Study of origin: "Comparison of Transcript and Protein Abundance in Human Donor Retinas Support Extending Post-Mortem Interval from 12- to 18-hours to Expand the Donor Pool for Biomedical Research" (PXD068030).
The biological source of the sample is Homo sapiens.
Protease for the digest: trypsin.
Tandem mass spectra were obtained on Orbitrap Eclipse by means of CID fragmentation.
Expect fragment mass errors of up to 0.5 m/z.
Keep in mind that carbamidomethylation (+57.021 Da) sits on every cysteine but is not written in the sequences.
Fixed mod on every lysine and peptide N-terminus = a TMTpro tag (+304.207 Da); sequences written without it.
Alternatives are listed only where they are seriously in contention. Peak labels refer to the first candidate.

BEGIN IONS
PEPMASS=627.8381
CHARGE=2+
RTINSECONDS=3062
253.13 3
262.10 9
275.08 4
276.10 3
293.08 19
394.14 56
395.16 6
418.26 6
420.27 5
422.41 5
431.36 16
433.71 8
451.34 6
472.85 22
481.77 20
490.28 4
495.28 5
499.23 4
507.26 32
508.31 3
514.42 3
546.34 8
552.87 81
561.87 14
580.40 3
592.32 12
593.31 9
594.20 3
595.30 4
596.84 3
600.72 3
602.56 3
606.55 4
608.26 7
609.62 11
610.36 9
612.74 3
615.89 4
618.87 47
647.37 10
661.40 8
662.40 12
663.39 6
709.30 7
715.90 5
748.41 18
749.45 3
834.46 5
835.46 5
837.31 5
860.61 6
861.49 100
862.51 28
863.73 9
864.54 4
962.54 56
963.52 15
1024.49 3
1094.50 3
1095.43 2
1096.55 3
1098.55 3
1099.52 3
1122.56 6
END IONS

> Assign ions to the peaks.
293.08: y2 +CN
394.14: y3 +T
507.26: y4 +L
608.26: y5 +T
709.30: y6 +T
837.31: y7 +Q
418.26: b1 +L
546.34: b2 +Q
647.37: b3 +T
748.41: b4 +T
861.49: b5 +L
962.54: b6 +T
1122.56: b7 +C
275.08: y2-18
618.87: prec-18^2+
395.16: y3 iso1
508.31: y4 iso1
749.45: b4 iso1
862.51: b5 iso1
963.52: b6 iso1

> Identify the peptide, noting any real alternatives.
{"LQTTLTCN": "99%"}